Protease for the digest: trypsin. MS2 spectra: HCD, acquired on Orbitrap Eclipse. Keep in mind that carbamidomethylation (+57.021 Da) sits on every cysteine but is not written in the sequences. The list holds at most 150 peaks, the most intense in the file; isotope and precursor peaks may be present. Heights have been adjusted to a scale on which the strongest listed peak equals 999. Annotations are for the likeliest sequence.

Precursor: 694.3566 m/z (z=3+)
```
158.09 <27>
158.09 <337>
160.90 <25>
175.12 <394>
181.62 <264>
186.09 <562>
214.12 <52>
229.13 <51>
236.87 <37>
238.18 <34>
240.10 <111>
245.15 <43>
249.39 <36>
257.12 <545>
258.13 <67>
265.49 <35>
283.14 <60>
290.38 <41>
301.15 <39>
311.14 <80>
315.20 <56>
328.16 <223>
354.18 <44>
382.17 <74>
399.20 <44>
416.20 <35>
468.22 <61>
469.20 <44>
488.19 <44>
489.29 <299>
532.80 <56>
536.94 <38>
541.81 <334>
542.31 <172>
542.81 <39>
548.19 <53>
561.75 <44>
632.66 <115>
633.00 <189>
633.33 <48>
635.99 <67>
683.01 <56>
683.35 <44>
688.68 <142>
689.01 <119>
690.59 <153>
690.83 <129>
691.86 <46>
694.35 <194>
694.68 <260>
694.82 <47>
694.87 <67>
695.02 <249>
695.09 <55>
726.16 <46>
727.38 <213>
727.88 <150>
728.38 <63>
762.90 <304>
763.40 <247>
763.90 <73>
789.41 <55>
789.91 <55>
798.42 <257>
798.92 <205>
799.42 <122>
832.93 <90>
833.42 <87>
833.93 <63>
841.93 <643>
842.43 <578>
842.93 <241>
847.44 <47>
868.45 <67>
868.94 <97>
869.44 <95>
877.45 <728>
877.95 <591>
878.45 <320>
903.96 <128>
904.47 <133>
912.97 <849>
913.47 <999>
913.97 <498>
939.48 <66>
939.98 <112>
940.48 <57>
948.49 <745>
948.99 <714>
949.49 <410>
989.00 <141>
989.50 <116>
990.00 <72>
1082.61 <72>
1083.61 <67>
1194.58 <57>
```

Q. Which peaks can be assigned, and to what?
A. 175.12 = y1, 489.29 = y4, 245.15 = y4++, 1082.61 = y10, 541.81 = y10++, 691.86 = y13++, 727.38 = y14++, 762.90 = y15++, 798.42 = y16++, 841.93 = y17++, 877.45 = y18++, 912.97 = y19++, 948.49 = y20++, 632.66 = y20+++, 186.09 = b2, 257.12 = b3, 328.16 = b4, 399.20 = b5, 532.80 = y10-H2O++, 683.35 = y13-NH3++, 789.41 = y16-H2O++, 789.91 = y16-NH3++, 832.93 = y17-H2O++, 868.45 = y18-H2O++, 868.94 = y18-NH3++, 903.96 = y19-H2O++, 939.48 = y20-H2O++, 939.98 = y20-NH3++, 240.10 = b3-NH3, 311.14 = b4-NH3, 382.17 = b5-NH3, 468.22 = b6-H2O, 469.20 = b6-NH3, 158.09 = a2, 229.13 = a3, 688.68 = p-NH3+++, 214.12 = AAA internal, 301.15 = AAAS internal, 258.13 = b3 isotope, 542.31 = y10++ isotope, 542.81 = y10++ 2nd isotope, 633.00 = y20+++ isotope, 633.33 = y20+++ 2nd isotope, 689.01 = p-NH3+++ isotope, 727.88 = y14++ isotope, 728.38 = y14++ 2nd isotope, 763.40 = y15++ isotope, 763.90 = y15++ 2nd isotope, 798.92 = y16++ isotope, 799.42 = y16++ 2nd isotope, 833.42 = y17-H2O++ isotope, 833.93 = y17-H2O++ 2nd isotope, 842.43 = y17++ isotope, 842.93 = y17++ 2nd isotope, 869.44 = y18-NH3++ isotope, 877.95 = y18++ isotope, 878.45 = y18++ 2nd isotope, 904.47 = y19-H2O++ isotope, 913.47 = y19++ isotope, 913.97 = y19++ 2nd isotope, 940.48 = y20-NH3++ isotope, 948.99 = y20++ isotope, 949.49 = y20++ 2nd isotope, 1083.61 = y10 isotope

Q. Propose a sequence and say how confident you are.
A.
* NAAAASAAANADKPGPVN[Deamidated]GTRR (confidence 0.98)